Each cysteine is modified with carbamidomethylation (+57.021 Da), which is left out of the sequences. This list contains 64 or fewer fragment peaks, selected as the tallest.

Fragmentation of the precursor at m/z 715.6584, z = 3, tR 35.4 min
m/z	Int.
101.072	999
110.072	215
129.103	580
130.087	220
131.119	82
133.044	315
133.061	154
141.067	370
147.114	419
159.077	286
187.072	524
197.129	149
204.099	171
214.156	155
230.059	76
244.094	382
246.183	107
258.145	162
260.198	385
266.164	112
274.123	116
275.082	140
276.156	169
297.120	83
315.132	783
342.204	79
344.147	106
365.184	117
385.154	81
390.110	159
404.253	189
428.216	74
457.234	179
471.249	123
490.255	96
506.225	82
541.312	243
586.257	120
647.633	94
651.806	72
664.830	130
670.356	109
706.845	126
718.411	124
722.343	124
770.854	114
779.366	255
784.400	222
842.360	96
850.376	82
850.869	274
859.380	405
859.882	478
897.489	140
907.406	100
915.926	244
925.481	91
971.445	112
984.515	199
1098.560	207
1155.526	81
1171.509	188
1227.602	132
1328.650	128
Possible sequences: {"ADQLCNDTENSLNEHKEK": 0.99}
PTMs: only the fixed ones
Chemical formula: C85H137N27O36S
Monoisotopic mass: 2143.9440 Da
Backbone bonds with an ion: 16 of 17
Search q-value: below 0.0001
Species: Candida albicans
Measured neutral mass: 2143.953 Da
Order not shown by the fragments: A1-D2
Fragment ions: 101.072: immonium Q, 315.132: b_3, 129.103: y_1-H2O, 187.072: b_2, 859.882: y_14²⁺ 13C, 147.114: y_1, 859.380: y_14²⁺, 244.094: int(DQ), 133.044: immonium C(cam), 159.077: a_2, 850.869: y_14-NH3²⁺, 779.366: y_13²⁺, 915.926: y_15²⁺, 541.312: y_4, 784.400: y_6, 130.087: y_1-NH3, 110.072: immonium H, 1098.560: y_9, 984.515: y_8, 404.253: y_3, 276.156: y_2, 258.145: y_2-H2O, 390.110: int(CND), 897.489: y_7, 275.082: int(CN), 1227.602: y_10, 664.830: y_11²⁺, 1328.650: y_11, 722.343: y_12²⁺, 274.123: int(LC), 770.854: y_13-NH3²⁺, 971.445: y_16-NH3²⁺, 266.164: int(HK), 670.356: y_5, 907.406: y_15-NH3²⁺, 297.120: b_3-H2O, 850.376: y_14-H2O²⁺, 428.216: b_4
Another precursor seems to contribute: KFDDHEVQGDIK, charge 2, m/z 715.85; its peaks: 260.198: y_2, 506.225: b_4, 925.481: y_8, 1155.526: y_10, 1171.509: b_10

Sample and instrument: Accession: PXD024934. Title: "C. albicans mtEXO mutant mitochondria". The sample comes from Candida albicans. The study examines how loss of the main mitochondrial RNA-degrading complex (mtEXO) changes the mitochondrial proteome of Candida albicans. Proteins from mitochondria isolated from mutant and control strains were compared by LC-MS/MS. Digestion protease: trypsin. Recorded with HCD fragmentation (instrument: LTQ Orbitrap Elite).